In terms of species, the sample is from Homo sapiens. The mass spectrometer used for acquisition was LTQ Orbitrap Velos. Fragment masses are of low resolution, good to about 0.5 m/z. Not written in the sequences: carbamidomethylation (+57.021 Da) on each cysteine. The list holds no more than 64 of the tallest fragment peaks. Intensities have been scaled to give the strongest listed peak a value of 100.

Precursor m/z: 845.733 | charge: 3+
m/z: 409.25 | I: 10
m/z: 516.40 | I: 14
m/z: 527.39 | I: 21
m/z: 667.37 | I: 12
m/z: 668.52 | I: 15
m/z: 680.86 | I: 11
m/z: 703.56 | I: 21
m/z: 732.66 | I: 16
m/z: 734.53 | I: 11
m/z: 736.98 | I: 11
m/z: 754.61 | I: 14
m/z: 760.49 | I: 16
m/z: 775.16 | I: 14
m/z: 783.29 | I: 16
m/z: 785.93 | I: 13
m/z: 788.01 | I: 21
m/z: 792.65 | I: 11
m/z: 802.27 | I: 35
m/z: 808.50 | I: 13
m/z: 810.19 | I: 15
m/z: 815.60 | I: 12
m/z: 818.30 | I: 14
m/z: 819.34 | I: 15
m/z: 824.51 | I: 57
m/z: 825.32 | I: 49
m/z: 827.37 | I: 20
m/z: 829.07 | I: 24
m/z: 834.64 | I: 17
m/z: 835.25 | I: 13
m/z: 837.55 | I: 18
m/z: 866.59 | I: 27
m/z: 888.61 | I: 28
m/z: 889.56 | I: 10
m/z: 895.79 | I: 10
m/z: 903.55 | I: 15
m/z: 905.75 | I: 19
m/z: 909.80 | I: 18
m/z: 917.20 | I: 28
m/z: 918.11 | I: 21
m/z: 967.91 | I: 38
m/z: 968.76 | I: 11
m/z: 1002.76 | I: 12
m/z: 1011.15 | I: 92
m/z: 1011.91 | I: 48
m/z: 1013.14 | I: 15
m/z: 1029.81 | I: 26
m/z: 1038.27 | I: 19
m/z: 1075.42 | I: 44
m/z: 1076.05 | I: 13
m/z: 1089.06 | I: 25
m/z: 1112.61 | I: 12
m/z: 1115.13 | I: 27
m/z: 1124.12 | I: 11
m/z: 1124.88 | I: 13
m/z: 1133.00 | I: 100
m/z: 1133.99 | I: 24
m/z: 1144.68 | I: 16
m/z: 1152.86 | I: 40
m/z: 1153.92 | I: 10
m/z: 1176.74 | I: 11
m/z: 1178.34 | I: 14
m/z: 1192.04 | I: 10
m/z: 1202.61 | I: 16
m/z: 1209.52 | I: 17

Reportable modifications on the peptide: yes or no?
Yes, as follows: oxidation on M12 and oxidation on M14.

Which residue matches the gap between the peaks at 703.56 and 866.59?
Taking the difference yields 163.03, in agreement with tyrosine (Y), residue mass 163.06.

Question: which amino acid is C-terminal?
Valine, i.e. V.

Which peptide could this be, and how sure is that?
ASINESTGKPQM[Oxidation]VM[Oxidation]YYNQTKGGV
Posterior probability: 0.98

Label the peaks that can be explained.
703.56 = y7, 866.59 = y8, 1176.74 = y10, 824.51 = y14^2+, 967.91 = y17^2+, 1011.15 = y18^2+, 1075.42 = y19^2+, 1133.00 = y20^2+, 760.49 = b8, 1038.27 = b18^2+, 1152.86 = b20^2+, 888.61 = b9 or y15^2+, 917.20 = y16^2+ or b16^2+

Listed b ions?
b8, b18 and b20.

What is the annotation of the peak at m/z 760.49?
At m/z 760.49: b8, corresponding to the first 8 residues (ASINESTG), charge 1+.

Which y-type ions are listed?
y7, y8, y10, y14, y17, y18, y19 and y20.